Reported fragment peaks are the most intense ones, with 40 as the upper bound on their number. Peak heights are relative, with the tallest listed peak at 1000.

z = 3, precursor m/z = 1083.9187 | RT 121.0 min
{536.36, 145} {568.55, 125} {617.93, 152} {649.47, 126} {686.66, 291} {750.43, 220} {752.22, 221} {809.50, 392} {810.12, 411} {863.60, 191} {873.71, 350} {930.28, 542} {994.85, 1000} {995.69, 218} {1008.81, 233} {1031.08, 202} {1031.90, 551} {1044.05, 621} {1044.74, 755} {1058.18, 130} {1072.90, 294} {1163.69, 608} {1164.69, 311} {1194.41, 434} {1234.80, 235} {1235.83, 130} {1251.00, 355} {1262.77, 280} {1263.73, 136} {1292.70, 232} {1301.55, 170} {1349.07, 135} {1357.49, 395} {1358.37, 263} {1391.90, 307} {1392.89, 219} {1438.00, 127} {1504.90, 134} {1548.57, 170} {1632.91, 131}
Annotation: 536.36 [y2], 649.47 [y3], 750.43 [y4], 863.60 [y5], 1163.69 [y8], 1262.77 [y9], 1391.90 [y10], 1504.90 [y11], 1632.91 [y12], 1008.81 [y15^2+], 1058.18 [y16^2+], 568.55 [b5^2+], 1234.80 [b6], 617.93 [b6^2+], 686.66 [b7^2+], 752.22 [b8^2+], 809.50 [b9^2+], 873.71 [b10^2+], 930.28 [b11^2+], 994.85 [b12^2+], 1044.05 [b13^2+], 1072.90 [b14^2+], 1194.41 [b16^2+], 1251.00 [b17^2+], 1301.55 [b18^2+], 1357.49 [b19^2+], 1438.00 [b20^2+], 1164.69 [y8 M+1], 1235.83 [b6 M+1], 1263.73 [y9 M+1], 1392.89 [y10 M+1]
Leading candidate: (+229.16)-K(+229.16)AYWQVHMDQLEVGNELTLC(+57.02)K(+229.16)
How sure: confident, 99%
Alternative assignments: none close
Mass error: +1.5 ppm
Intensity explained: 75%
Cleavages seen: 15 of 20
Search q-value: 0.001
Order not shown by the fragments: K1-Q5, N15-E16

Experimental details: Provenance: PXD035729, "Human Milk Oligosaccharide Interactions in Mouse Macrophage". Sample organism: Mus musculus. Digest: trypsin. These are CID spectra. MS2 resolution: low (0.5 m/z tolerance).